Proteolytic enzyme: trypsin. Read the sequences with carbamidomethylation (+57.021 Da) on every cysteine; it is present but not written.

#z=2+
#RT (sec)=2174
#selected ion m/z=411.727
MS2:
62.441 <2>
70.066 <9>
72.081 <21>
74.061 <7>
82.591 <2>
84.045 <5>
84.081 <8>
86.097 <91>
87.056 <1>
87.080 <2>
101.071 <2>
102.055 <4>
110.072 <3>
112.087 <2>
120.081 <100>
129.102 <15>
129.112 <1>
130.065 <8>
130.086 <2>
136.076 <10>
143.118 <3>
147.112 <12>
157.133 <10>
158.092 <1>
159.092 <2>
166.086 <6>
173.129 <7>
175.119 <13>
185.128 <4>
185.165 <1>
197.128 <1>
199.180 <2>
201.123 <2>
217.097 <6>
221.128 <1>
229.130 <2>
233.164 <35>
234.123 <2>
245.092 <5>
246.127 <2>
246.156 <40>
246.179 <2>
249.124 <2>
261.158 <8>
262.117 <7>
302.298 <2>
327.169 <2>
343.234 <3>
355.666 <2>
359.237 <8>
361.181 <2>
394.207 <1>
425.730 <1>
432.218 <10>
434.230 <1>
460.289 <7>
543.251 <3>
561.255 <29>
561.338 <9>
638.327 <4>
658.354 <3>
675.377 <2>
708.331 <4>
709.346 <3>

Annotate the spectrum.
imm(T) = 74.061; imm(L/I) = 86.097; imm(N) = 87.056; imm(R-NH3) = 112.087; imm(F) = 120.081; imm(R) = 129.112; int LA-CO = 157.133; y1-NH3 = 158.092; y1 = 175.119; int LA = 185.128; y2-NH3 = 229.130; a2 = 234.123; b2-NH3 = 245.092; y2 = 246.156; b2 = 262.117; y3 = 359.237; y4 = 460.289; y5 = 561.338; y6-NH3 = 658.354; y6 = 675.377

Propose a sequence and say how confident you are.
  FNTTLAR (99%)

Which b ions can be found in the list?
b2.